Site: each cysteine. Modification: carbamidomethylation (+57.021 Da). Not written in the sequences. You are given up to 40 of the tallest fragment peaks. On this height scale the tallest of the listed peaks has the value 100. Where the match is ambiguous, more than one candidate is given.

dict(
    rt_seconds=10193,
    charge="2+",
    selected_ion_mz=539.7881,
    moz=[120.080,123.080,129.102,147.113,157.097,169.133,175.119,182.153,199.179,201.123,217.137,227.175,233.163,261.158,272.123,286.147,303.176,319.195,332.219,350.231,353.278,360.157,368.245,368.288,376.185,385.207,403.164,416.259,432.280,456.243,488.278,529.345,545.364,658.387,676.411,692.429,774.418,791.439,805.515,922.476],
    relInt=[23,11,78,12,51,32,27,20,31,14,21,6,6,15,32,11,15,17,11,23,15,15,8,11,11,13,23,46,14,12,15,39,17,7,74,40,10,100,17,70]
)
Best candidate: [+43.0058]-LMDFLLQR 0.99
Modifications: carbamylation on the N-terminus
Chemical formula: C48H79N13O13S
Calculated monoisotopic mass: 1077.5641 Da
Precursor mass error: -2.3 ppm
Taxon: Homo sapiens
Residues whose order the peaks leave open: none
Marked peaks:
120.080: F immonium
129.102: a1
157.097: b1
175.119: y1
199.179: int LL-CO
227.175: int LL
233.163: int FL-CO
261.158: int FL
286.147: y2-NH3
303.176: y2
376.185: int DFL
403.164: b3
416.259: y3
529.345: y4
676.411: y5
774.418: y6-NH3
791.439: y6
922.476: y7

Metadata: The origin of the sample is Homo sapiens. The sample: run type: fraction series; strain: HEK293; material: cells; dose: 1 mg peptide; fraction: 01. The peptides result from digestion with trypsin. Fragmentation = HCD.